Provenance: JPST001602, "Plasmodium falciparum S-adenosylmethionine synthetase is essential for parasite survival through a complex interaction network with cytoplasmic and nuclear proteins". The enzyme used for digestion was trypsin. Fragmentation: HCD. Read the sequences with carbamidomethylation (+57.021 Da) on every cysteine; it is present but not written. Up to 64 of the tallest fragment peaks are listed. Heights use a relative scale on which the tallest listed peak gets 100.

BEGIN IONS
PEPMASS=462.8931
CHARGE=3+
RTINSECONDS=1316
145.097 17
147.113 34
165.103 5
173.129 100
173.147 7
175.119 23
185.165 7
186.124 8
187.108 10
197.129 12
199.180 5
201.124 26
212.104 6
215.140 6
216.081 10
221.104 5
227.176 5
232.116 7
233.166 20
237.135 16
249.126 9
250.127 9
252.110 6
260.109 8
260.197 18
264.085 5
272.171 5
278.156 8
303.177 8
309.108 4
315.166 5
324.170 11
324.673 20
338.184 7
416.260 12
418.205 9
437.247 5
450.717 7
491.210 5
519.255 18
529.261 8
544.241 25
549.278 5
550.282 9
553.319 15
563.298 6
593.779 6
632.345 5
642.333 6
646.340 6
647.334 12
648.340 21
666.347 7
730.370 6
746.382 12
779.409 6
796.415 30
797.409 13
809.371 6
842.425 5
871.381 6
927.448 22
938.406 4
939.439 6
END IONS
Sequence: SLVCMNEHLQR
Chance of being right: 0.99
Other contenders: nothing close
Chemical formula: C56H95N19O18S2 | Precursor error: +2.2 ppm | Bonds covered: 8 of 10
Assignments: 173.129 is a2, 175.119 is y1, 201.124 is b2, 303.177 is y2, 416.260 is y3, 544.241 is y8(2+), 553.319 is y4, 593.779 is y9(2+), 796.415 is y6, 927.448 is y7
Likely also present: GKEDVINLTNER/3 at m/z 463.25, with 186.124 is b2, 315.166 is b3, 418.205 is y3, 519.255 is y4, 529.261 is b5, 746.382 is y6